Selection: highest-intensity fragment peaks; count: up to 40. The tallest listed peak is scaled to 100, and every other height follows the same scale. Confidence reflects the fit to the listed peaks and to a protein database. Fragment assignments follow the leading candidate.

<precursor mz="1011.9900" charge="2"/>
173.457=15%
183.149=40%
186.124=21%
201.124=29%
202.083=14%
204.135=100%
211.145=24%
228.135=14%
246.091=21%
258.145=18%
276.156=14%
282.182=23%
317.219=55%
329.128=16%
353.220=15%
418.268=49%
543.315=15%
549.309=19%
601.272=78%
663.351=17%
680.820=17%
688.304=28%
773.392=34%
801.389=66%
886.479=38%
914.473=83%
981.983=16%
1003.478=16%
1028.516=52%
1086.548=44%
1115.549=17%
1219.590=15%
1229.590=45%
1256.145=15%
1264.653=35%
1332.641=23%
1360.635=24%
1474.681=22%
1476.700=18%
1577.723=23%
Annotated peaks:
y2-H2O	186.12
int SI	201.12
int NS	202.08
y2	204.14
int IN	228.14
int NM	246.09
y3	317.22
y4	418.27
y5	549.31
b6	601.27
y6	663.35
b13++	680.82
b7	688.30
a8	773.39
b8	801.39
a9	886.48
b9	914.47
precursor-NH3++	1003.48
b10	1028.52
b11	1115.55
b12	1229.59
a13	1332.64
b13	1360.64
b14	1474.68
Candidate: GNSRADSIINSNMNMTLGK
Estimated probability: 0.99
Calculated monoisotopic mass: 2021.9623 Da
Precursor error: +1.6 ppm
Matched intensity: 72%
Bond coverage: 12 of 18
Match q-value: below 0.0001
Protein: Outer membrane autotransporter barrel domain protein (HMPREF0397_1639, D5REK4)
Precursor neutral mass: 2021.965 Da

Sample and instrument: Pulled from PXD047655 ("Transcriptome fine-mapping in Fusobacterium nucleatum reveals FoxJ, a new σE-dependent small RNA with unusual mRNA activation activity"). Sample source (organism): Fusobacterium nucleatum subsp. nucleatum ATCC 23726. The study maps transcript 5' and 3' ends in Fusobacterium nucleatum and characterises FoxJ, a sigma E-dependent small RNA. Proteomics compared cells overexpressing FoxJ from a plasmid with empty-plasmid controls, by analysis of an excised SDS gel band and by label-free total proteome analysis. Sample conditions: strain: ATCC 23726; material: cells; genome: NZ_CP028109.1. Digestion enzyme: trypsin. The spectra come from Orbitrap Fusion, and fragmentation was by HCD.